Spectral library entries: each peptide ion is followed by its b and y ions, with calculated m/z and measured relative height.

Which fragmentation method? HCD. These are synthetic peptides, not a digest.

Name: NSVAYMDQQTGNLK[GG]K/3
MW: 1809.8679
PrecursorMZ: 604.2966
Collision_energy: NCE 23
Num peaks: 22
147.1128 9 y1+
202.0822 23 b2+
301.1506 22 b3+
372.1878 6 b4+
387.7271 3 y6++
389.2507 4 y2+
451.7563 2 y7++
502.3347 2 y3+
515.7856 3 y8++
535.2511 4 b5+
573.2991 6 y9++
616.3777 3 y4+
638.8193 14 y10++
673.3992 16 y5+
720.3510 63 y11++
755.8696 100 y12++
774.4468 18 y6+
805.4037 42 y13++
832.8885 12 b14++
848.9198 9 y14++
902.5054 7 y7+
1145.5909 5 y9+

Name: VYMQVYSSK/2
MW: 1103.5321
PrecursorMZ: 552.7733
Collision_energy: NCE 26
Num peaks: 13
147.1128 4 y1+
263.1390 38 b2+
321.1768 7 y3+
394.1795 2 b3+
421.7075 9 y7++
484.2402 12 y4+
503.2391 7 y8++
522.2381 3 b4+
583.3086 16 y5+
621.3065 2 b5+
711.3672 28 y6+
842.4077 100 y7+
1005.4710 25 y8+

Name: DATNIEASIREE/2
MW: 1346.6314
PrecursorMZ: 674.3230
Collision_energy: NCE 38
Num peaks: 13
148.0604 20 y1+
187.0713 38 b2+
288.1190 22 b3+
402.1619 11 b4+
433.2041 20 y3+
515.2460 7 b5+
546.2882 14 y4+
633.3203 35 y5+
704.3574 81 y6+
833.4000 100 y7+
946.4840 29 y8+
1060.5270 15 y9+
1161.5746 4 y10+

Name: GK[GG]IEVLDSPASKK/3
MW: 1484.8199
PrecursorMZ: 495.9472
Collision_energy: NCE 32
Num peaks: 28
147.1128 11 y1+
265.6685 35 y5++
275.2078 9 y2+
300.1666 16 b2+
309.1845 27 y6++
321.1845 2 b5++
362.2398 13 y3+
366.6980 5 y7++
413.2507 16 b3+
423.2400 9 y8++
433.2769 18 y4+
472.7742 7 y9++
530.3297 77 y5+
537.2955 8 y10++
542.2933 27 b4+
593.8375 23 y11++
606.3170 2 b11++
617.3617 55 y6+
641.3617 67 b5+
714.9065 3 y12++
732.3887 100 y7+
754.4457 8 b6+
845.4727 35 y8+
869.4727 10 b7+
944.5411 17 y9+
956.5048 3 b8+
1073.5837 7 y10+
1186.6677 1 y11+

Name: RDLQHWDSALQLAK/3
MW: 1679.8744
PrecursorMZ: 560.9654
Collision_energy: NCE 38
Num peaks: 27
147.1128 35 y1+
218.1499 29 y2+
257.1426 1 b4++
272.1353 16 b2+
325.6721 22 b5++
331.2340 15 y3+
385.2194 14 b3+
418.7117 14 b6++
459.2926 8 y4+
476.2252 50 b7++
513.2780 100 b4+
519.7412 61 b8++
555.2598 73 b9++
572.3766 6 y5+
611.8018 26 b10++
643.4138 2 y6+
650.3369 77 b5+
675.8311 16 b11++
730.4457 11 y7+
836.4162 2 b6+
845.4727 22 y8+
951.4431 8 b7+
1031.5520 7 y9+
1038.4752 2 b8+
1109.5123 10 b9+
1222.5963 8 b10+
1350.6549 2 b11+

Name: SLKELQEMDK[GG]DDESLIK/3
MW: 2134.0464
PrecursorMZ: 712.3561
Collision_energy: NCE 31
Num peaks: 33
147.1128 77 y1+
201.1234 30 b2+
260.1969 43 y2+
329.2183 11 b3+
350.2054 7 b6++
373.2809 11 y3+
414.7267 9 b7++
458.2609 40 b4+
460.3130 23 y4+
531.2773 27 y8++
571.3450 36 b5+
588.7908 19 y9++
654.3110 15 y10++
658.8294 7 b10++
699.4036 33 b6+
704.3825 41 y6+
718.8323 7 y11++
773.8563 15 b12++
782.8616 9 y12++
819.4094 100 y7+
828.4462 38 b7+
838.3776 9 b13++
839.4036 15 y13++
881.8936 9 b14++
903.9249 14 y14++
938.4357 10 b15++
959.4866 20 b8+
967.9724 61 y15++
1061.5474 28 y8+
1074.5135 17 b9+
1176.5742 38 y9+
1307.6147 15 y10+
1436.6573 7 y11+

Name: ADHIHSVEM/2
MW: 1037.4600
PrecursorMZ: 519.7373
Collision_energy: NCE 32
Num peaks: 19
150.0583 100 y1+
187.0713 10 b2+
279.1009 18 y2+
287.6403 30 b5++
324.1302 80 b3+
331.1562 95 b6++
378.1693 3 y3+
380.6905 38 b7++
426.7053 7 y7++
437.2143 65 b4+
445.2118 57 b8++
484.2187 3 y8++
574.2732 58 b5+
602.2603 13 y5+
661.3052 92 b6+
715.3444 7 y6+
760.3737 22 b7+
852.4033 3 y7+
889.4163 25 b8+

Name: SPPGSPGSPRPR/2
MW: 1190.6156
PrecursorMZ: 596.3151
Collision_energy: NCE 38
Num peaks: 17
175.1190 5 y1+
185.0921 52 b2+
272.1717 10 y2+
282.1448 5 b3+
339.1663 14 b4+
383.7196 13 y7++
426.1983 8 b5+
427.2356 7 y8++
455.7463 5 y9++
504.2727 64 y10++
525.3256 7 y4+
552.7991 71 y11++
766.4318 42 y7+
853.4639 9 y8+
910.4854 21 y9+
920.4584 5 b10+
1007.5381 100 y10+

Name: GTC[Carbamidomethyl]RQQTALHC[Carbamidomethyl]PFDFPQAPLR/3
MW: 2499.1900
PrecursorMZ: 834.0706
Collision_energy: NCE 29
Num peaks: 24
175.1190 9 y1+
385.2558 6 y3+
456.2929 3 y4+
577.2802 42 b10++
594.3140 9 y10++
657.2955 58 b11++
674.3293 12 y11++
681.4042 24 y6+
742.8588 12 y12++
779.3561 9 b13++
799.4008 6 y13++
828.4727 36 y7+
836.8696 30 b14++
903.4101 15 b8+
910.4038 9 b15++
943.4996 15 y8+
1016.4942 55 b9+
1090.5680 9 y9+
1091.5524 6 y18++
1153.5531 18 b10+
1187.6207 100 y10+
1313.5837 6 b11+
1347.6514 24 y11+
1484.7103 3 y12+

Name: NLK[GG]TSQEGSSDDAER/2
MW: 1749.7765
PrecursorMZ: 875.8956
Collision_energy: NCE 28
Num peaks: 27
175.1190 6 y1+
228.1343 6 b2+
304.1616 2 y2+
375.1987 12 y3+
470.2722 67 b3+
490.2256 11 y4+
571.3198 18 b4+
605.2526 5 y5+
658.3519 5 b5+
692.2845 11 y6+
762.3320 72 y13++
779.3166 10 y7+
786.4105 7 b6+
818.8741 37 y14++
836.3381 48 y8+
915.4531 13 b7+
965.3807 33 y9+
972.4745 3 b8+
1059.5065 3 b9+
1093.4392 17 y10+
1180.4713 59 y11+
1261.5656 3 b11+
1281.5189 100 y12+
1376.5924 2 b12+
1447.6295 1 b13+
1523.6569 11 y13+
1576.6721 1 b14+

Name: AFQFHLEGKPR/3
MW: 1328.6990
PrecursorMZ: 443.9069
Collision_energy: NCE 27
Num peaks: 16
175.1190 3 y1+
219.1128 26 b2+
229.1477 7 y4++
272.1717 20 y2+
347.1714 5 b3+
350.2110 5 y6++
400.2667 2 y3+
418.7405 62 y7++
457.2881 25 y4+
492.2747 82 y8++
556.3040 100 y9++
586.3307 28 y5+
629.8382 54 y10++
699.4148 28 y6+
836.4737 11 y7+
983.5421 3 y8+

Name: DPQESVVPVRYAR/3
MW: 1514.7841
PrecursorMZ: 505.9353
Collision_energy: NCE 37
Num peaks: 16
175.1190 23 y1+
213.0870 17 b2+
246.1561 2 y2+
341.1456 7 b3+
381.2245 46 y6++
409.2194 5 y3+
430.7587 32 y7++
470.1881 2 b4+
480.2929 24 y8++
523.8089 89 y9++
565.3205 2 y4+
588.3302 100 y10++
652.3595 58 y11++
700.8859 1 y12++
761.4417 18 y6+
860.5101 4 y7+